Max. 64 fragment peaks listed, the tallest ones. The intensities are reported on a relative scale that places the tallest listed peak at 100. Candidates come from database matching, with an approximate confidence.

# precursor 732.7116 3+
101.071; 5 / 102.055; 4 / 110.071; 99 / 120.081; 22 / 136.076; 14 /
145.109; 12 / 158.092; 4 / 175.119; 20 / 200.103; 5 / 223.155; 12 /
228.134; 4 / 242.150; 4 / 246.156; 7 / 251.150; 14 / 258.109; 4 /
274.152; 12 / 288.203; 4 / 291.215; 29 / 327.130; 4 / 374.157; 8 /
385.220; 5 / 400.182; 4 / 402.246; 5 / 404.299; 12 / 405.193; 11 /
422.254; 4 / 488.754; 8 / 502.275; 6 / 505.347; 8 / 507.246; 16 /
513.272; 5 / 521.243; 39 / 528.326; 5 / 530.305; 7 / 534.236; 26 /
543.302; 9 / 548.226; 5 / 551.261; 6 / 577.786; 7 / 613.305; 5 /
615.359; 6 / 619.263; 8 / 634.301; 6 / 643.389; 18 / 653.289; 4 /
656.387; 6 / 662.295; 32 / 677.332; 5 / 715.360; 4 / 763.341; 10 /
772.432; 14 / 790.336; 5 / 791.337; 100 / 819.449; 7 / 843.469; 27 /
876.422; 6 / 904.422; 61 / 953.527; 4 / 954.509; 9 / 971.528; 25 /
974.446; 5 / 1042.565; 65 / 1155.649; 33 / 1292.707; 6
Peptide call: (itraq4)-EMEQELHLAQAEIQNLR
Confidence: 99%
Mods: an iTRAQ 4-plex tag on the N-terminus | Calculated monoisotopic mass: 2195.1127 Da | Explained intensity: 78% | Bond coverage: 16 of 16 | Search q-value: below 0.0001 | Taxon: Mus musculus
Fragment ions:
immonium Q: 101.071
immonium E: 102.055
immonium H: 110.071
cleaved tag: 145.109
y(1)-NH3+: 158.092
y(1)+: 175.119
int. AQ: 200.103
int. LH-CO: 223.155
int. NL: 228.134
int. IQ: 242.150
a(1)+: 246.156
int. LH: 251.150
int. EQ: 258.109
b(1)+: 274.152
y(2)+: 288.203
y(3)-NH3+: 385.220
int. AQAE: 400.182
y(3)+: 402.246
b(2)+: 405.193
b(7)++: 521.243
y(4)+: 530.305
b(3)+: 534.236
b(8)++: 577.786
b(9)++: 613.305
a(4)+: 634.301
y(5)+: 643.389
b(4)+: 662.295
b(10)++: 677.332
a(5)+: 763.341
y(6)+: 772.432
b(5)+: 791.337
y(7)+: 843.469
a(6)+: 876.422
b(6)+: 904.422
y(8)-NH3+: 954.509
y(8)+: 971.528
y(9)+: 1042.565
y(10)+: 1155.649
y(11)+: 1292.707

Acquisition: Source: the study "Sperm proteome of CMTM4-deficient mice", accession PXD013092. The sample derives from Mus musculus. The digest was prepared with trypsin. Measured on Q Exactive.